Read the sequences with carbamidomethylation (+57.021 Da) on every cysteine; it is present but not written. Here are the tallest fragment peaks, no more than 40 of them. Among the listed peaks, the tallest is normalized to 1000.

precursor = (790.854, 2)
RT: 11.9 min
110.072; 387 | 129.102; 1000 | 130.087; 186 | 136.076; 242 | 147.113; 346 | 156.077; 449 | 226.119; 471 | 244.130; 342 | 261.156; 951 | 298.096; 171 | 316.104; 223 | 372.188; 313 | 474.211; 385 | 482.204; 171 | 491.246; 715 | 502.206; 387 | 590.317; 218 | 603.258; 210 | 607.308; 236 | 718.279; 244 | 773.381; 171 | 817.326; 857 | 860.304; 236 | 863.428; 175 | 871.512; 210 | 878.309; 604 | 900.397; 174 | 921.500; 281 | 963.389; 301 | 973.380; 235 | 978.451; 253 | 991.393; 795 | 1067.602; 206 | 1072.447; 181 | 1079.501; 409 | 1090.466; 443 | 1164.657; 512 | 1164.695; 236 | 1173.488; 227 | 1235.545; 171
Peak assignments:
y(1): 147.113
y(2): 261.156
y(4): 491.246
y(5): 590.317
y(7): 863.428
y(8): 978.451
y(9): 1079.501
b(5): 502.206
b(6): 603.258
b(7): 718.279
b(8): 878.309
b(9): 991.393
b(10): 1090.466
y(1)-H2O: 129.102
y(1)-NH3: 130.087
y(2)-NH3: 244.130
y(3)-H2O: 372.188
b(8)-H2O: 860.304
b(9)-H2O: 973.380
b(10)-H2O: 1072.447
b(11)-H2O: 1173.488
a(5): 474.211
imm. H: 110.072
imm. Y: 136.076
First choice: YGSGHTDCIVTENK (secure, 99%)
PTMs: only the fixed ones; Cleavages seen: 8 of 13; Taxon: Apis mellifera; Observed mass: 1579.693 Da; Order not shown by the fragments: Y1-H5, T11-E12

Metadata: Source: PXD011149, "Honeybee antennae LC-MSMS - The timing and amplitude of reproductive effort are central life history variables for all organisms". Sample source (organism): Apis mellifera. Protease for the digest: trypsin. The mass spectrometer was Q Exactive.